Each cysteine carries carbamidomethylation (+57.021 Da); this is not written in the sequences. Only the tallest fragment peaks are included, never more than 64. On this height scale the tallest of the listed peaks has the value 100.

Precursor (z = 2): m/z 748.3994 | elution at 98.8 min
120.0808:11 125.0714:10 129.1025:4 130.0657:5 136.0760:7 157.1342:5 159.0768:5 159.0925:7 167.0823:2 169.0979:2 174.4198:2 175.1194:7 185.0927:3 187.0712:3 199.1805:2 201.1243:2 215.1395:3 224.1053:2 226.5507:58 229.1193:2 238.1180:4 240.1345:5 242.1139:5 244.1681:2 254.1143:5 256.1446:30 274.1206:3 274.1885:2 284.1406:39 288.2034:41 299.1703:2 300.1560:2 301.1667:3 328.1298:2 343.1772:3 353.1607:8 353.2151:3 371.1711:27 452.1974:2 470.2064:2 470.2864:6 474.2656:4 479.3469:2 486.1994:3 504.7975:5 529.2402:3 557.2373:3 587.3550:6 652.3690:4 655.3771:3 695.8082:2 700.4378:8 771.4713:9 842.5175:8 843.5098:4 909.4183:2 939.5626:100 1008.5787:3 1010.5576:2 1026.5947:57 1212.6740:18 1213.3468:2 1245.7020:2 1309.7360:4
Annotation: 175.1194: y1 +R, 288.2034: y2 +L, 474.2656: y4 +AD, 587.3550: y5 +L, 700.4378: y6 +L, 771.4713: y7 +A, 842.5175: y8 +A, 939.5626: y9 +P, 470.2864: y9^2, 1026.5947: y10 +S, 1212.6740: y11 +W, 1309.7360: y12 +P, 655.3771: y12^2, 187.0712: b2 +DA, 470.2064: b4 +PW, 557.2373: b5 +S, 1008.5787: y10-H2O, 504.7975: y10-H2O^2, 452.1974: b4-H2O, 159.0768: a2, 529.2402: a5, 167.0823: int SP-H2O, 169.0979: int AP, 185.0927: int SP, 201.1243: int DL-CO, 229.1193: int DL, 240.1345: int PAA, 256.1446: int PW-CO, 274.1206: int WS, 284.1406: int PW, 300.1560: int LAD, 353.1607: int PWS-H2O, 371.1711: int PWS, 159.0925: imm. W
Assignment: DAPWSPAALLADLR [near certain]
Modifications: none
Chemical formula: C68H106N18O20
Precursor mass error: +0.8 ppm
Bond coverage: 11 of 13
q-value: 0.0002
Protein: AMP-dependent synthetase/ligase domain-containing protein (FOMPIDRAFT_1023925, S8FPD4)
Location: 334-347
Observed mass: 1494.784 Da

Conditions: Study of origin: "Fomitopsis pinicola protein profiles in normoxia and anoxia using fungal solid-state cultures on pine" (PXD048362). Material from Fomitopsis pinicola was analysed. The enzyme used for digestion was trypsin. The instrument in this experiment was Orbitrap Exploris 480.